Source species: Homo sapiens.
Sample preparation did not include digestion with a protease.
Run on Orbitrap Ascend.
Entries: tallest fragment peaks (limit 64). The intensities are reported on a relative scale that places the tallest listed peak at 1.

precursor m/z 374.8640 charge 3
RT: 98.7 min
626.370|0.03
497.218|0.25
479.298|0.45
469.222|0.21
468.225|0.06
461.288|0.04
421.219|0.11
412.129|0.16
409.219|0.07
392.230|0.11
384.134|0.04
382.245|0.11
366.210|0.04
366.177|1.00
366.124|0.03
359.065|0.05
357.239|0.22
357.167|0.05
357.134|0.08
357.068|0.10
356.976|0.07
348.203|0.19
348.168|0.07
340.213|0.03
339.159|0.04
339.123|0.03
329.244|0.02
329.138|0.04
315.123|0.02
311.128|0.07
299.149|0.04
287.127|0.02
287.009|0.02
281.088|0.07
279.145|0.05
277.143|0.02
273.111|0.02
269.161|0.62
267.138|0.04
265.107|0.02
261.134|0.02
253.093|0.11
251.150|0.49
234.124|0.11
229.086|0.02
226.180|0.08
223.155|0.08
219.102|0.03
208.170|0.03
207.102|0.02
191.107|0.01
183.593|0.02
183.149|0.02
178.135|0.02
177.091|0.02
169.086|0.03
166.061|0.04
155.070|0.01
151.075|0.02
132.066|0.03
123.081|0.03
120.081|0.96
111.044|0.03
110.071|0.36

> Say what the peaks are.
imm(H) (110.07) | imm(F) (120.08) | b3^2 (183.59) | a2 (223.16) | b2 (251.15) | internal HD (253.09) | y2 (269.16) | b3-H2O (348.17) | internal PLH (348.20) | b3 (366.18) | y3 (382.25) | internal HDM (384.13) | y4-H2O (461.29) | a4 (469.22) | y4 (479.30) | b4 (497.22) | y5 (626.37)

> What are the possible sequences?
IHDMFPLHL
Probability correct: 99%
Also possible: none in contention